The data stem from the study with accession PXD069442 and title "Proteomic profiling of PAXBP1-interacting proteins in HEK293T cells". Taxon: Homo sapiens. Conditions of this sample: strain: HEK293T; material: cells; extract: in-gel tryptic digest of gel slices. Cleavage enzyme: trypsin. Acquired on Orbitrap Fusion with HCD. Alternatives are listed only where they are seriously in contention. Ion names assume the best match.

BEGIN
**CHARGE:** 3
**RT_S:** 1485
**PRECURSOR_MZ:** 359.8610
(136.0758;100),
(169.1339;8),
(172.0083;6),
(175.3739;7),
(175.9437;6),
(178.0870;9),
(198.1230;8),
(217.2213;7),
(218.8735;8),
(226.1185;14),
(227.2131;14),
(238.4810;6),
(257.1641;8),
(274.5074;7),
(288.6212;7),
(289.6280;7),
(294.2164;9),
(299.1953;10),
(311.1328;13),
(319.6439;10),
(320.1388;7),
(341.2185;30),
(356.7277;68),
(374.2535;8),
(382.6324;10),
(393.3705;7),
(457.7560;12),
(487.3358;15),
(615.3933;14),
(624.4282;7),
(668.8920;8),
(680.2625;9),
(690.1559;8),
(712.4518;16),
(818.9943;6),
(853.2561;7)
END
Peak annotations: 374.25 = y3; 487.34 = y4; 615.39 = y5; 712.45 = y6; 356.73 = y6++; 457.76 = y8++; 198.12 = internal-PQ-CO; 226.12 = internal-PQ; 136.08 = immonium Y
Candidate peptides:
1. YSDPQIKAR (99%)
Molecular formula: C47H76N14O15
Share of listed intensity explained: 52%
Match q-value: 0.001
Protein match: Dedicator of cytokinesis protein 7 (DOCK7, Q96N67)
Location: 1229-1237
Protein's organism: Homo sapiens
Measured neutral mass: 1076.561 Da